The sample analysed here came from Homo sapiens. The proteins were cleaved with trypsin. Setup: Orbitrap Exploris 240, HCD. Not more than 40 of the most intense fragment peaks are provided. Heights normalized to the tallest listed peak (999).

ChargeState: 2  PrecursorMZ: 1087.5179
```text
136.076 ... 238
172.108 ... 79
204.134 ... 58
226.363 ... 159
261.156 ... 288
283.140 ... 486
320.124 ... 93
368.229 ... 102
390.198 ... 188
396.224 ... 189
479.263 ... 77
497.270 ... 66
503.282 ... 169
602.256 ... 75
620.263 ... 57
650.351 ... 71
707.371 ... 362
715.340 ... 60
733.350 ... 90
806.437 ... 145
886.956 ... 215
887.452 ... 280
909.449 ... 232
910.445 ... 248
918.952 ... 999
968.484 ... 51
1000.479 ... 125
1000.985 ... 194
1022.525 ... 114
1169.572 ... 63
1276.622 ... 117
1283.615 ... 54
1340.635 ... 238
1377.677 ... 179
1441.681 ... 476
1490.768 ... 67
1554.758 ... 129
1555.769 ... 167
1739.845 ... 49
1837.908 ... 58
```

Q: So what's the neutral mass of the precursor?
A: A neutral mass of 2173.021 Da follows from (m/z − 1.00728) × 2.

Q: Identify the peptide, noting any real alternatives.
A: SSYPGQITGNM[+15.9949]ICVGFLEGGK (very strong)

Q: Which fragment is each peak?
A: 204.13: y2, 261.16: y3, 390.20: y4, 503.28: y5, 650.35: y6, 707.37: y7, 806.44: y8, 909.45: y9, 1022.53: y10, 1169.57: y11, 1283.62: y12, 1340.64: y13, 1441.68: y14, 1554.76: y15, 1739.85: y17, 918.95: y18++, 1000.48: y19++, 620.26: b6, 733.35: b7, 1377.68: y14-CH4SO, 1490.77: y15-CH4SO, 886.96: y18-CH4SO++, 910.45: y18-NH3++, 968.48: y19-CH4SO++, 320.12: b3-H2O, 602.26: b6-H2O, 715.34: b7-H2O, 283.14: internal PGQ, 396.22: internal PGQI, 497.27: internal PGQIT, 136.08: Imm-Y, 887.45: y18-CH4SO++ M+1, 1000.99: y19++ M+1, 1555.77: y15 M+1

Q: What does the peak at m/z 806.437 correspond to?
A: The ion at m/z 806.437 is y8, corresponding to the last 8 residues (VGFLEGGK), charge 1+.

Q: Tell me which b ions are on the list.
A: b6 and b7.